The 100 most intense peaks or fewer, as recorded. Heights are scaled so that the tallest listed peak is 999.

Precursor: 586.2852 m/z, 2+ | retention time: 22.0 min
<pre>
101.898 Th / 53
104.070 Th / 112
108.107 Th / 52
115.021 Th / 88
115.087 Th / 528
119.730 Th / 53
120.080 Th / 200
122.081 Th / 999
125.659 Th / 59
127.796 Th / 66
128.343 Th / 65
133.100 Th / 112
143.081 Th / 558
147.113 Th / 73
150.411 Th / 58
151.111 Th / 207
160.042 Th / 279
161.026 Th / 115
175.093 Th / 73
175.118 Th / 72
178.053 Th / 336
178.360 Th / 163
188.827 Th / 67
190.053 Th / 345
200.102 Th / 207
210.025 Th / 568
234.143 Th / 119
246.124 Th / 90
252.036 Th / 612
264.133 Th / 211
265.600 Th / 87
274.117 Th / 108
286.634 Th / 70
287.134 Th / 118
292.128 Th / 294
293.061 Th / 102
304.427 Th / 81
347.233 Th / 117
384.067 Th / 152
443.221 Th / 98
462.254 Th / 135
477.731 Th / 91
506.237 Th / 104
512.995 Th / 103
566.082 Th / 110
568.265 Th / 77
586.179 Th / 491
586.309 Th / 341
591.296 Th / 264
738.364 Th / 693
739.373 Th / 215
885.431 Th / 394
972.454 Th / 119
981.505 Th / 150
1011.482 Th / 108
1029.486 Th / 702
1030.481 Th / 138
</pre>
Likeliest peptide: AAGSFFEDLSK
Estimated confidence: high, 99%
Molecular formula: C53H78N12O18; Calculated mass: 1170.5557 Da; Explained intensity: 45%; Organism: Homo sapiens
Assigned peaks: 115.087 a2, 120.080 F immonium, 143.081 b2, 147.113 y1, 200.102 b3, 234.143 y2, 274.117 int GSF-H2O, 287.134 b4, 292.128 int GSF, 347.233 y3, 443.221 y7^2, 462.254 y4, 477.731 y8-H2O^2, 506.237 y9-H2O^2, 591.296 y5, 738.364 y6, 739.373 y6+i, 885.431 y7, 972.454 y8, 1011.482 y9-H2O, 1029.486 y9, 1030.481 y9+i

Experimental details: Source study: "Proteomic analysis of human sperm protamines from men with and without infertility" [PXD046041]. Sample species: Homo sapiens. Sample conditions: material: sperm; extract: acid-extracted protamines, gel bands of protamine 1 and 2. Digestion protease: trypsin. Instrument used: Orbitrap Fusion Lumos.